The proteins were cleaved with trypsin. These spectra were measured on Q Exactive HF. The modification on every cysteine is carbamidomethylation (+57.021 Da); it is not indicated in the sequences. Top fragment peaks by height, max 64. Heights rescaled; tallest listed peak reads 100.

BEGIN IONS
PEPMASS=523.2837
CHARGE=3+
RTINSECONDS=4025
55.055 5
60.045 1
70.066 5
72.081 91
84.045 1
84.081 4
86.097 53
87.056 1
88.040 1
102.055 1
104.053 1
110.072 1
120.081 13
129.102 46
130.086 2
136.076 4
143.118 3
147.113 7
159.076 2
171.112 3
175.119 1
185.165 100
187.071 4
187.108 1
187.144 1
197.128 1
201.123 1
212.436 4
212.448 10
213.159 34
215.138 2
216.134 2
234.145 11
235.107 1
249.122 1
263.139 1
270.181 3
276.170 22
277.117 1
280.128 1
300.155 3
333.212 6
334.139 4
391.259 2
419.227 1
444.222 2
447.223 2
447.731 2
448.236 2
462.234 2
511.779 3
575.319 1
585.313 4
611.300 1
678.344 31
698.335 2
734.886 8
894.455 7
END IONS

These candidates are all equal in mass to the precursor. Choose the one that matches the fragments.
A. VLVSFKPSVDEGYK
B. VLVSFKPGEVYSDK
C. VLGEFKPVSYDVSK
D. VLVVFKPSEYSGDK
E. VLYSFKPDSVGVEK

Chosen: C (VLGEFKPVSYDVSK). b and y ion matches: 4 for A, 5 for B, 14 for C, 4 for D and 4 for E.

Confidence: 99%
What each peak is:
60.045  S immonium
70.066  P immonium
72.081  V immonium
84.045  E-H2O immonium
84.081  K-NH3 immonium
86.097  L/I immonium
88.040  D immonium
102.055  E immonium
120.081  F immonium
129.102  y1-H2O
130.086  y1-NH3
136.076  Y immonium
143.118  int. LG-CO
147.113  y1
159.076  int. GE-CO
171.112  int. LG
185.165  a2
187.071  int. GE
187.108  int. VS
197.128  int. PV
213.159  b2
216.134  y2-H2O
234.145  y2
249.122  int. EF-CO
270.181  b3
276.170  int. FK
277.117  int. EF
300.155  int. LGE
333.212  y3
334.139  int. GEF
447.223  int. LGEF
447.731  y8++
448.236  y4
462.234  int. GEFK
511.779  y9++
585.313  y10++
611.300  y5
678.344  y12++
698.335  y6
734.886  y13++
894.455  y8